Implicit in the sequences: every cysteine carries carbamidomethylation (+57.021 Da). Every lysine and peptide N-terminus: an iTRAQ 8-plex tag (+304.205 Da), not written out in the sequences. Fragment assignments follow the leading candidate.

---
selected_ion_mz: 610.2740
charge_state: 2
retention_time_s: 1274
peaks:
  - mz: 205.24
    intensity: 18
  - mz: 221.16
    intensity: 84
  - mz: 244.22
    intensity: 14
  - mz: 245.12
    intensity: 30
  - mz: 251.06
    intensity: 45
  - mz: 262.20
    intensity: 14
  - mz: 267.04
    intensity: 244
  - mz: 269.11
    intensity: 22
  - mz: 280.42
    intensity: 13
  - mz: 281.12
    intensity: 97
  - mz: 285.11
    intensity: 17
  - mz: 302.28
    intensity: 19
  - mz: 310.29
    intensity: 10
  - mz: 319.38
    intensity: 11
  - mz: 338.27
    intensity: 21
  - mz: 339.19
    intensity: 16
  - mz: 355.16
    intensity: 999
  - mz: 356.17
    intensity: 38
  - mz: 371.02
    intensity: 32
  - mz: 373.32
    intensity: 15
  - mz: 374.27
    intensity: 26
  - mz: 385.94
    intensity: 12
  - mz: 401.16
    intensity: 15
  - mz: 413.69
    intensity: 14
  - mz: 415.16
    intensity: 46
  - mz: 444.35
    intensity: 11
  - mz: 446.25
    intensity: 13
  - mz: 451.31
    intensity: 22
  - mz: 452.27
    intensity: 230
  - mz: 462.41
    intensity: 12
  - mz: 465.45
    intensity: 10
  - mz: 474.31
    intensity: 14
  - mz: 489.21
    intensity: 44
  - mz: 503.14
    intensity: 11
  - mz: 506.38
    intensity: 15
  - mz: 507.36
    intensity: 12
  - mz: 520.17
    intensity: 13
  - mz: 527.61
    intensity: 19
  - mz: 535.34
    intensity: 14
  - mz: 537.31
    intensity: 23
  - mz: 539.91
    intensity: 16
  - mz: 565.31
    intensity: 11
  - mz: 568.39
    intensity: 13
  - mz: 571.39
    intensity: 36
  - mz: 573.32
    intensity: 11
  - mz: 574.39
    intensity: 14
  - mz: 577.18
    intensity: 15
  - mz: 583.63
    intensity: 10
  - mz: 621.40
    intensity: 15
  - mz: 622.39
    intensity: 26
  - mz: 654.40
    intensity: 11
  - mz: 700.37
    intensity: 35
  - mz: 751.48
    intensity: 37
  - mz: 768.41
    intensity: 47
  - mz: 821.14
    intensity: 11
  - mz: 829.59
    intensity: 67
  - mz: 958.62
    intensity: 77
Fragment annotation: 768.41 is y6+ | 452.27 is b1+ | 700.37 is b3+ | 829.59 is b4+ | 958.62 is b5+ | 245.12 is y2-NH3+ | 374.27 is y3-NH3+ | 751.48 is y6-NH3+ | 571.39 is a2+
Potential peptides:
- M[Oxidation]FTEENE (prob. 98%)
Formula: C44[13C]7H78N11[15N]O20S
Monoisotopic mass: 1218.5381 Da
Intensity explained: 21%
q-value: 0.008
Protein: Geranylgeranyl pyrophosphate synthase (Ggps1, Q6F596)
Position in protein: 294-300

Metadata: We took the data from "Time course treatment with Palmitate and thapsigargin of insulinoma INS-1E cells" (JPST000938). Material from Rattus rattus was analysed. Sample details: material: INS-1E insulinoma cells; strain: INS-1E. The sample was digested using trypsin. MS instrument: LTQ Orbitrap Velos | fragmentation: CID. Fragments were measured at unit resolution, so match them within 0.5 m/z.